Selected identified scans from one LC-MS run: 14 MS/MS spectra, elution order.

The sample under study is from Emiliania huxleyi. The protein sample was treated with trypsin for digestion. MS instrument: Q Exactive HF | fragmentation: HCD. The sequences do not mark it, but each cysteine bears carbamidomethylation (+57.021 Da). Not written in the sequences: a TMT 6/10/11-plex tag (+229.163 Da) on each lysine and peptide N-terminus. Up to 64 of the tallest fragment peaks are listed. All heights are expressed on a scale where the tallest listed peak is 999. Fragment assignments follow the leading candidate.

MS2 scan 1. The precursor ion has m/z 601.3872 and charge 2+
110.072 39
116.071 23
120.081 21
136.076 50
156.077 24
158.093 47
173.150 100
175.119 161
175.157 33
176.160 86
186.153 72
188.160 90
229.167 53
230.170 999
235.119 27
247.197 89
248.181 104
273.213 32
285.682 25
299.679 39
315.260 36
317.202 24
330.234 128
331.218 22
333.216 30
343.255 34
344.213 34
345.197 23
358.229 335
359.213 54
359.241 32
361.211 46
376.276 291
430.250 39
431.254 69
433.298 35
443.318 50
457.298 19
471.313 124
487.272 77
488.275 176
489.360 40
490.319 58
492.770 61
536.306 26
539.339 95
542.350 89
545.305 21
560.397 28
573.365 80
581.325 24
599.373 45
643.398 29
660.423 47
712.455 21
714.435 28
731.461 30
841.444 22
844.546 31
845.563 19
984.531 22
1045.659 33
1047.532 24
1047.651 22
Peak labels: 376.28 = y1 +K | 433.30 = y2 +G | 490.32 = y3 +G | 660.42 = y5 +GL | 731.46 = y6 +A | 844.55 = y7 +L | 358.23 = b1 +Q | 471.31 = b2 +L | 542.35 = b3 +A | 599.37 = b4 +G | 712.46 = b5 +L | 643.40 = y5-NH3 | 714.44 = y6-NH3 | 330.23 = a1 | 443.32 = a2 | 230.17 = whole tag
Candidate: QLAGLGGK
Probability: 99%
Alternatives: n/a
Monoisotopic mass: 1200.7596 Da | Mass error: +0.2 ppm | Matched intensity: 50% | Backbone bonds with an ion: 7 of 7 | Residues the ladder does not order: none

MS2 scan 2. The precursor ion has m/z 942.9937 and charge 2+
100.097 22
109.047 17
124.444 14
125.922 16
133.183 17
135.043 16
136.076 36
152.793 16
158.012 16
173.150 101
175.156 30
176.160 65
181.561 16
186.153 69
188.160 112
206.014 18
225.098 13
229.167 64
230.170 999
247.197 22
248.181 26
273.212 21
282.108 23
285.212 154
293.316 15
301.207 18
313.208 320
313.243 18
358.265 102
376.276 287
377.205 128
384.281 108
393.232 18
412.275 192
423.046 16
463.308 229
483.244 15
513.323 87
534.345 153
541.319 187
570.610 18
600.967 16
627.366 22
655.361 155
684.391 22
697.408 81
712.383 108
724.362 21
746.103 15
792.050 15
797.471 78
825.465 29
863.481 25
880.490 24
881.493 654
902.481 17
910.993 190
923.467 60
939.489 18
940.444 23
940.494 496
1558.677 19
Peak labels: 376.28 = y1 +K | 463.31 = y2 +S | 534.35 = y3 +A | 697.41 = y4 +Y | 881.49 = y6 +PS | 377.21 = b1 +M(ox) | 358.27 = y1-H2O | 863.48 = y6-H2O | 412.28 = b2-CH4SO | 541.32 = b3-CH4SO | 655.36 = b4-CH4SO | 712.38 = b5-CH4SO | 825.47 = b6-CH4SO | 940.49 = b7-CH4SO | 910.99 = parent-CH4SO²⁺ | 136.08 = immonium Y | 230.17 = whole tag
Candidate: M(ox)VENGIDPSYASK
Probability: 99%
Alternatives: n/a
Monoisotopic mass: 1883.9705 Da | Mass error: +1.3 ppm | Matched intensity: 69% | Backbone bonds with an ion: 6 of 12 | Residues the ladder does not order: V2-D7, P8-S9

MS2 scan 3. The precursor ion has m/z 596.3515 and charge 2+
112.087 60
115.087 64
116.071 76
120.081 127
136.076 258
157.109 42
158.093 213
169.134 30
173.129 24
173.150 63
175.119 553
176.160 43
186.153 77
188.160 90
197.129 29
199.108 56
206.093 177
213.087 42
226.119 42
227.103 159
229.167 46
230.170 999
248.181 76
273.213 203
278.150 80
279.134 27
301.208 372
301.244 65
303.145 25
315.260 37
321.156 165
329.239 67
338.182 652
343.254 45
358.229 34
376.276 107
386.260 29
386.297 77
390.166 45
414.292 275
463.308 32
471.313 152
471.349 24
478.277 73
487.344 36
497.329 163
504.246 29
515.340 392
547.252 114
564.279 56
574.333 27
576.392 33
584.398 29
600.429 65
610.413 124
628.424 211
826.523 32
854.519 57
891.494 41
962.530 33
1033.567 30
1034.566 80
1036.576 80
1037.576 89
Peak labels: 175.12 = y1 +R | 338.18 = y2 +Y | 564.28 = y4 +PE | 891.49 = y7 +LTL | 301.21 = b1 +A | 414.29 = b2 +L | 515.34 = b3 +T | 628.42 = b4 +L | 854.52 = b6 +PE | 157.11 = y1-H2O | 158.09 = y1-NH3 | 321.16 = y2-NH3 | 547.25 = y4-NH3 | 497.33 = b3-H2O | 610.41 = b4-H2O | 273.21 = a1 | 386.30 = a2 | 487.34 = a3 | 600.43 = a4 | 826.52 = a6 | 199.11 = internal PE-CO | 227.10 = internal PE | 390.17 = internal PEY | 112.09 = immonium R-NH3 | 136.08 = immonium Y | 230.17 = whole tag
Candidate: ALTLPEYR
Probability: 99%
Alternatives: n/a
Monoisotopic mass: 1190.6862 Da | Mass error: +1.9 ppm | Matched intensity: 71% | Backbone bonds with an ion: 6 of 7 | Source protein: UBC core domain-containing protein (EMIHUDRAFT_416247, R1E340) | Residues the ladder does not order: P5-E6

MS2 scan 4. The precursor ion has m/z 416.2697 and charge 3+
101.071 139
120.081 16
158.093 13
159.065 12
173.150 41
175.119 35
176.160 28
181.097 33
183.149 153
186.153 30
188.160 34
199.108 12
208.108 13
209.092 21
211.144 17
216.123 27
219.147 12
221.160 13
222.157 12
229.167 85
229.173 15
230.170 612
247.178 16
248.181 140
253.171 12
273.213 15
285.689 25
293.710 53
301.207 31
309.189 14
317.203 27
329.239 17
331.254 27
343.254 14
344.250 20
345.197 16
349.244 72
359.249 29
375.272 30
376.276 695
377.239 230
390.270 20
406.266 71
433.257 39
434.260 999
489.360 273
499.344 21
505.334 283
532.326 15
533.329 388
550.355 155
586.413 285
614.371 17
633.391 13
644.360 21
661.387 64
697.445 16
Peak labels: 376.28 = y1 +K | 489.36 = y2 +L | 586.41 = y3 +P | 293.71 = y3²⁺ | 377.24 = b1 +F | 434.26 = b2 +G | 533.33 = b3 +V | 661.39 = b4 +Q | 359.25 = y1-NH3 | 697.45 = y4-NH3 | 644.36 = b4-NH3 | 349.24 = a1 | 406.27 = a2 | 505.33 = a3 | 633.39 = a4 | 183.15 = internal PL-CO | 211.14 = internal PL | 101.07 = immonium Q | 120.08 = immonium F | 230.17 = whole tag
Candidate: FGVQPLK
Probability: 99%
Alternatives: n/a
Monoisotopic mass: 1245.7851 Da | Mass error: +1.7 ppm | Matched intensity: 80% | Backbone bonds with an ion: 6 of 6 | Residues the ladder does not order: none

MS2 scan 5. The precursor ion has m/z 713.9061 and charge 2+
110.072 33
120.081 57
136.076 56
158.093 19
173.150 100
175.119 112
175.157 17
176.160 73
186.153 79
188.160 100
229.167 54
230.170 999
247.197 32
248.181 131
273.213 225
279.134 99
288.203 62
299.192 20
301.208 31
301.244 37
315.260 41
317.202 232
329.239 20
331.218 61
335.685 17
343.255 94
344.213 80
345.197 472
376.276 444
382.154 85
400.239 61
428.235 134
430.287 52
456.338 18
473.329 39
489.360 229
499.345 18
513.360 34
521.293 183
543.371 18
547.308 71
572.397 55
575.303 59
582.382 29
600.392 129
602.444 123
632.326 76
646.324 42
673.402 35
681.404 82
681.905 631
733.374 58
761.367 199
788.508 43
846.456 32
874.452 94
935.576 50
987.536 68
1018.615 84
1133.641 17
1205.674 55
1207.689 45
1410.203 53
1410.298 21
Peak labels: 376.28 = y1 +K | 489.36 = y2 +L | 602.44 = y3 +I | 788.51 = y5 +GE | 935.58 = y6 +F | 345.20 = b1 +D | 1018.62 = y7-CH4SO | 428.24 = b2-CH4SO | 575.30 = b3-CH4SO | 632.33 = b4-CH4SO | 761.37 = b5-CH4SO | 874.45 = b6-CH4SO | 987.54 = b7-CH4SO | 317.20 = a1 | 681.91 = parent-CH4SO²⁺ | 120.08 = immonium F | 230.17 = whole tag
Candidate: DM(ox)FGEILK
Probability: 99%
Alternatives: n/a
Monoisotopic mass: 1425.7943 Da | Mass error: +2.3 ppm | Matched intensity: 59% | Backbone bonds with an ion: 6 of 7 | Residues the ladder does not order: G4-E5

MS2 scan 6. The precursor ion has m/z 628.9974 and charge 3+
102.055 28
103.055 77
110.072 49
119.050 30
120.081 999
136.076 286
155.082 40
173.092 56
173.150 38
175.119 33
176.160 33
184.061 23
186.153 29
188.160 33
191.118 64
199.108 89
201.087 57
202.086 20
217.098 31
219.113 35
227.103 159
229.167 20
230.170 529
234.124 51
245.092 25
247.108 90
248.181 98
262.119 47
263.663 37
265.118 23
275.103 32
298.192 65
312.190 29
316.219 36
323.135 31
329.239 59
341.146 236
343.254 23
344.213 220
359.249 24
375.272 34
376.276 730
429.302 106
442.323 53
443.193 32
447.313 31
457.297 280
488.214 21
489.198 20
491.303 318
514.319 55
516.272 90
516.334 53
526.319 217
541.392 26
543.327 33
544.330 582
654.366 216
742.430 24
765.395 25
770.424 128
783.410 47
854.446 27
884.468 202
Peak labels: 376.28 = y1 +K | 491.30 = y2 +D | 654.37 = y3 +Y | 783.41 = y4 +E | 854.45 = y5 +A | 344.21 = b1 +N | 457.30 = b2 +L | 544.33 = b3 +S | 770.42 = b5 +PE | 884.47 = b6 +N | 359.25 = y1-NH3 | 765.40 = y4-H2O | 526.32 = b3-H2O | 316.22 = a1 | 429.30 = a2 | 516.33 = a3 | 742.43 = a5 | 173.09 = internal AE-CO | 191.12 = internal FA-CO | 199.11 = internal PE-CO | 201.09 = internal AE | 219.11 = internal FA | 227.10 = internal PE | 234.12 = internal NF-CO | 262.12 = internal NF | 323.14 = internal PEN-H2O | 341.15 = internal PEN | 488.21 = internal PENF | 102.06 = immonium E | 120.08 = immonium F | 136.08 = immonium Y | 230.17 = whole tag
Candidate: NLSPENFAEYDK
Probability: 99%
Alternatives: n/a
Monoisotopic mass: 1883.9671 Da | Mass error: +1.7 ppm | Matched intensity: 82% | Backbone bonds with an ion: 10 of 11 | Residues the ladder does not order: P4-E5

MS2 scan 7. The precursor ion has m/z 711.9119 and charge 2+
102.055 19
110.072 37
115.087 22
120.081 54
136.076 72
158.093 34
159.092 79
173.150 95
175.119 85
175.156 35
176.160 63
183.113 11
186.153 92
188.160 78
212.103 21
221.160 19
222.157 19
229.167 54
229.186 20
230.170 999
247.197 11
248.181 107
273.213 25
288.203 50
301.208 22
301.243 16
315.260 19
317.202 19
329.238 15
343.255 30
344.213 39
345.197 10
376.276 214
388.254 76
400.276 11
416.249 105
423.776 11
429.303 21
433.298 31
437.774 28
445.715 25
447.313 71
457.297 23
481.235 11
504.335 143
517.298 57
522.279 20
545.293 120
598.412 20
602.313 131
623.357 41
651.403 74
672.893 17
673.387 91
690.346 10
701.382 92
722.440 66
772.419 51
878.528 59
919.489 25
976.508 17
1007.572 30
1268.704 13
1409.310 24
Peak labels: 376.28 = y1 +K | 447.31 = y2 +A | 504.34 = y3 +G | 651.40 = y4 +F | 722.44 = y5 +A | 878.53 = y7 +GV | 1007.57 = y8 +E | 416.25 = b1 +W | 545.29 = b2 +E | 602.31 = b3 +G | 701.38 = b4 +V | 772.42 = b5 +A | 919.49 = b6 +F | 976.51 = b7 +G | 429.30 = y2-H2O | 388.25 = a1 | 517.30 = a2 | 673.39 = a4 | 102.06 = immonium E | 120.08 = immonium F | 159.09 = immonium W | 230.17 = whole tag
Candidate: WEGVAFGAK
Probability: 99%
Alternatives: n/a
Monoisotopic mass: 1421.8073 Da | Mass error: +1.4 ppm | Matched intensity: 65% | Backbone bonds with an ion: 8 of 8 | Residues the ladder does not order: none

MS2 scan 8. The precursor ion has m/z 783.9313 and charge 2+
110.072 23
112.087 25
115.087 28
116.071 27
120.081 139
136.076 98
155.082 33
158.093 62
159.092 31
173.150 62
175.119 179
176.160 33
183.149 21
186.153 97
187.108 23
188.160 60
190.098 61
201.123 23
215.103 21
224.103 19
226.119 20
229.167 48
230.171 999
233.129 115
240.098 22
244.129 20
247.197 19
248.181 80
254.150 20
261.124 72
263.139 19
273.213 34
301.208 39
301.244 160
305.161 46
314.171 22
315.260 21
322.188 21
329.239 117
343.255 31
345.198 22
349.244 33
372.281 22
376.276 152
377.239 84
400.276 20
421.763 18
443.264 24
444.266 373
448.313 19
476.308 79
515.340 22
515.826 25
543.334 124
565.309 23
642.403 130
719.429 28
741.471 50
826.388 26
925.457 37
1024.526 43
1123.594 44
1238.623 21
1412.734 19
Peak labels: 175.12 = y1 +R | 322.19 = y2 +F | 565.31 = y5 +SGV | 826.39 = y7 +TC | 925.46 = y8 +V | 1024.53 = y9 +V | 1123.59 = y10 +V | 1238.62 = y11 +D | 329.24 = b1 +V | 444.27 = b2 +D | 543.33 = b3 +V | 642.40 = b4 +V | 741.47 = b5 +V | 158.09 = y1-NH3 | 305.16 = y2-NH3 | 301.24 = a1 | 515.34 = a3 | 226.12 = internal SGV-H2O | 244.13 = internal SGV | 314.17 = internal DVV | 112.09 = immonium R-NH3 | 120.08 = immonium F | 230.17 = whole tag
Candidate: VDVVVTCSGVFR
Probability: 99%
Alternatives: n/a
Monoisotopic mass: 1565.8439 Da | Mass error: +2.7 ppm | Matched intensity: 61% | Backbone bonds with an ion: 8 of 11 | Source protein: magnesium chelatase (EMIHUDRAFT_309350, R1F8J6) | Residues the ladder does not order: T6-C7, S8-V10

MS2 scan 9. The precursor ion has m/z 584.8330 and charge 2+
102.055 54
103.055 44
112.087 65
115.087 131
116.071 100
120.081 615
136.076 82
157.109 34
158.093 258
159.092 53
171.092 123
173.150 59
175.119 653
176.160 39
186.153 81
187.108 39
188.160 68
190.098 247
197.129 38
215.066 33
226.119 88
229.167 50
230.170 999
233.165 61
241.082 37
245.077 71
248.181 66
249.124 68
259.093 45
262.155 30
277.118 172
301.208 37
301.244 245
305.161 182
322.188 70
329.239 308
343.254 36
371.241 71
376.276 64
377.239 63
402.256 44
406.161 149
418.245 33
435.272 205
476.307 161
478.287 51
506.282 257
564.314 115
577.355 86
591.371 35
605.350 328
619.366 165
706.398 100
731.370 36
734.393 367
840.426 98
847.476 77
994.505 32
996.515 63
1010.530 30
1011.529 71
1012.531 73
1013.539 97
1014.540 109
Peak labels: 175.12 = y1 +R | 322.19 = y2 +F | 435.27 = y3 +I | 564.31 = y4 +E | 840.43 = y6 +FE | 329.24 = b1 +V | 476.31 = b2 +F | 605.35 = b3 +E | 734.39 = b4 +E | 847.48 = b5 +I | 157.11 = y1-H2O | 158.09 = y1-NH3 | 305.16 = y2-NH3 | 418.25 = y3-NH3 | 301.24 = a1 | 577.36 = a3 | 706.40 = a4 | 241.08 = internal EE-H2O | 249.12 = internal FE-CO | 259.09 = internal EE | 277.12 = internal FE | 406.16 = internal FEE | 102.06 = immonium E | 112.09 = immonium R-NH3 | 120.08 = immonium F | 230.17 = whole tag
Candidate: VFEEIFR
Probability: 99%
Alternatives: n/a
Monoisotopic mass: 1167.6491 Da | Mass error: +2.0 ppm | Matched intensity: 66% | Backbone bonds with an ion: 6 of 6 | Source protein: Mg-protoporphyrin IX chelatase (chlI, Q4G388) | Residues the ladder does not order: none

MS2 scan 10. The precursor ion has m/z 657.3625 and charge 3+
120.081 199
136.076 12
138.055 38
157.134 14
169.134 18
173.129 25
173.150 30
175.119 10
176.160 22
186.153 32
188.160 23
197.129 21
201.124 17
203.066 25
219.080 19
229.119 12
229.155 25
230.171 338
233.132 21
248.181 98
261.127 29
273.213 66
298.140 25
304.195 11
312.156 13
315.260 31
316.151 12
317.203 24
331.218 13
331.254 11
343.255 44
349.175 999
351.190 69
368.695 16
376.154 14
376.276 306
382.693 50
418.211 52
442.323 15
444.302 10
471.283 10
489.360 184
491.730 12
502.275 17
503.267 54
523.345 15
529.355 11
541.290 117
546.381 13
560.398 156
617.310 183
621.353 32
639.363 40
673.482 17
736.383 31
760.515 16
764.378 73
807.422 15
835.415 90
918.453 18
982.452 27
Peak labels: 376.28 = y1 +K | 489.36 = y2 +L | 560.40 = y3 +A | 673.48 = y4 +L | 760.52 = y5 +S | 331.22 = b1 +T | 503.27 = b3 +GD | 617.31 = b4 +N | 764.38 = b5 +F | 835.42 = b6 +A | 982.45 = b7 +M(ox) | 918.45 = b7-CH4SO | 736.38 = a5 | 807.42 = a6 | 298.14 = internal LDS-H2O | 316.15 = internal LDS | 376.15 = internal M(ox)LD | 120.08 = immonium F | 230.17 = whole tag
Candidate: TGDNFAM(ox)LDSLALK
Probability: 99%
Alternatives: n/a
Monoisotopic mass: 1969.0596 Da | Mass error: +3.1 ppm | Matched intensity: 45% | Backbone bonds with an ion: 11 of 13 | Residues the ladder does not order: G2-D3, L8-D9

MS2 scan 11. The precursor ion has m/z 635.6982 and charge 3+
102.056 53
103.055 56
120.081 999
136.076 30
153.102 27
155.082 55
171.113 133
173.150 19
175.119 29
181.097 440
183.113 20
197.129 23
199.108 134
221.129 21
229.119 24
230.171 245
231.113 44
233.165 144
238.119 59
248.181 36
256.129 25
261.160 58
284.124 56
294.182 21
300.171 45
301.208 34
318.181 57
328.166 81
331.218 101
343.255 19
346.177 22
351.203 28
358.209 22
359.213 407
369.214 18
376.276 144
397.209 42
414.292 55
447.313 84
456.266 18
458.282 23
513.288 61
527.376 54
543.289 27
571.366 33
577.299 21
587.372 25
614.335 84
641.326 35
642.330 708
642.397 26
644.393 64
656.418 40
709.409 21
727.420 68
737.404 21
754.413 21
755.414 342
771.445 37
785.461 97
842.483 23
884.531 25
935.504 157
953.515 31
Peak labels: 376.28 = y1 +K | 447.31 = y2 +A | 301.21 = b1 +A | 414.29 = b2 +I | 527.38 = b3 +I | 656.42 = b4 +E | 785.46 = b5 +E | 884.53 = b6 +V | 587.37 = y4-CH4SO | 644.39 = y5-CH4SO | 102.06 = immonium E | 230.17 = whole tag
Candidate: AIIEEVEALGGM(ox)AK
Probability: 90%
Alternatives: n/a
Monoisotopic mass: 1904.0694 Da | Mass error: +1.7 ppm | Matched intensity: 15% | Backbone bonds with an ion: 8 of 13 | Residues the ladder does not order: E7-M12

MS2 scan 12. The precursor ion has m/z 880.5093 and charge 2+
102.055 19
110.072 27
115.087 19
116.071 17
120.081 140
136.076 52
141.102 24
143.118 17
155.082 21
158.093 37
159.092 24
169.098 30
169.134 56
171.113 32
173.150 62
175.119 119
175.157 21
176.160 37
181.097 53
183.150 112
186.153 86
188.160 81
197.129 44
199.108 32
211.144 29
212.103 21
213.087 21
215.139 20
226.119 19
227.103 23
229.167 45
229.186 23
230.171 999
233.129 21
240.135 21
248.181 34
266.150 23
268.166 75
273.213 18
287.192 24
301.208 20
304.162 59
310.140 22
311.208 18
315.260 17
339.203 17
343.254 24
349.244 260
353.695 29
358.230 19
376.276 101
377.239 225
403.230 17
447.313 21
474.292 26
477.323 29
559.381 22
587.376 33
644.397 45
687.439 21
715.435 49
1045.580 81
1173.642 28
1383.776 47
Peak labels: 175.12 = y1 +R | 1045.58 = y10 | 1173.64 = y12 +GA | 1383.78 = y14 +PI | 377.24 = b1 +F | 474.29 = b2 +P | 587.38 = b3 +I | 644.40 = b4 +G | 715.44 = b5 +A | 158.09 = y1-NH3 | 349.24 = a1 | 559.38 = a3 | 687.44 = a5 | 226.12 = internal GAP | 268.17 = internal PIG | 339.20 = internal PIGA | 120.08 = immonium F | 230.17 = whole tag
Candidate: FPIGAPVSGLQAFAR
Probability: 90%
Alternatives: n/a
Monoisotopic mass: 1758.9984 Da | Mass error: +3.2 ppm | Matched intensity: 59% | Backbone bonds with an ion: 6 of 14 | Residues the ladder does not order: P6-A14

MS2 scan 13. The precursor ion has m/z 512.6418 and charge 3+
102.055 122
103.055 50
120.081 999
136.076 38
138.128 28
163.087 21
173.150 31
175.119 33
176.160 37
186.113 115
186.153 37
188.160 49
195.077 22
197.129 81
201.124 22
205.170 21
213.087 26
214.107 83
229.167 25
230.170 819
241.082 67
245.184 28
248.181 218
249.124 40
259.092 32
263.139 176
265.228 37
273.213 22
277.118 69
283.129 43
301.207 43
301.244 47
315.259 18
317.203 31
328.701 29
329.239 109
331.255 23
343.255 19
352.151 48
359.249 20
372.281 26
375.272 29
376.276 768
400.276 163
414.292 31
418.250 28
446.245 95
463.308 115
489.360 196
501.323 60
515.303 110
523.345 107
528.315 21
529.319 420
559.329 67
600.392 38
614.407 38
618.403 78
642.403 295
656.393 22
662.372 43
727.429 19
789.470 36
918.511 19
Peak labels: 376.28 = y1 +K | 489.36 = y2 +L | 245.18 = y2²⁺ | 618.40 = y3 +E | 329.24 = b1 +V | 400.28 = b2 +A | 529.32 = b3 +E | 642.40 = b4 +L | 789.47 = b5 +F | 918.51 = b6 +E | 359.25 = y1-NH3 | 600.39 = y3-H2O | 301.24 = a1 | 372.28 = a2 | 501.32 = a3 | 614.41 = a4 | 241.08 = internal EE-H2O | 249.12 = internal FE-CO | 259.09 = internal EE | 277.12 = internal FE | 102.06 = immonium E | 120.08 = immonium F | 230.17 = whole tag
Candidate: VAELFEELK
Probability: 99%
Alternatives: n/a
Monoisotopic mass: 1534.9012 Da | Mass error: +1.5 ppm | Matched intensity: 68% | Backbone bonds with an ion: 8 of 8 | Source protein: Uncharacterized protein (EHUX00137_LOCUS48410, A0A6S9V5L9) | Residues the ladder does not order: none

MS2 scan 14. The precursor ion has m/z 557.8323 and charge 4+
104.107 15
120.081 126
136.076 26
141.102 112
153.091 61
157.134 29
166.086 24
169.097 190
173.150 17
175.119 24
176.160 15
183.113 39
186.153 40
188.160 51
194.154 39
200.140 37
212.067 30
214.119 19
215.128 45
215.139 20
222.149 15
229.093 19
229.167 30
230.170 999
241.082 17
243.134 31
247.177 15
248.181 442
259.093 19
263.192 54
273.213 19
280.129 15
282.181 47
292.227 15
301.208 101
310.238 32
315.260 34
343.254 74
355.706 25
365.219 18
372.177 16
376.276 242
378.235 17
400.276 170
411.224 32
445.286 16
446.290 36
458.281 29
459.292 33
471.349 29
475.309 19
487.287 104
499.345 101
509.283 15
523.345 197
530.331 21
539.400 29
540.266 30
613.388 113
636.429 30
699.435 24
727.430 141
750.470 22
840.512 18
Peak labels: 376.28 = y1 +K | 523.35 = y2 +F | 636.43 = y3 +L | 750.47 = y4 +N | 343.25 = b1 +L | 400.28 = b2 +G | 499.35 = b3 +V | 613.39 = b4 +N | 727.43 = b5 +N | 840.51 = b6 +I | 315.26 = a1 | 471.35 = a3 | 699.44 = a5 | 282.18 = internal IPA | 372.18 = internal IEE | 411.22 = internal PAIE | 540.27 = internal PAIEE | 120.08 = immonium F | 230.17 = whole tag
Candidate: LGVNNIPAIEEVNLFK
Probability: 99%
Alternatives: n/a
Monoisotopic mass: 2227.2982 Da | Mass error: +0.8 ppm | Matched intensity: 55% | Backbone bonds with an ion: 10 of 15 | Source protein: Nascent polypeptide-associated complex subunit beta (EMIHUDRAFT_438269, R1DCP8) | Residues the ladder does not order: P7-V12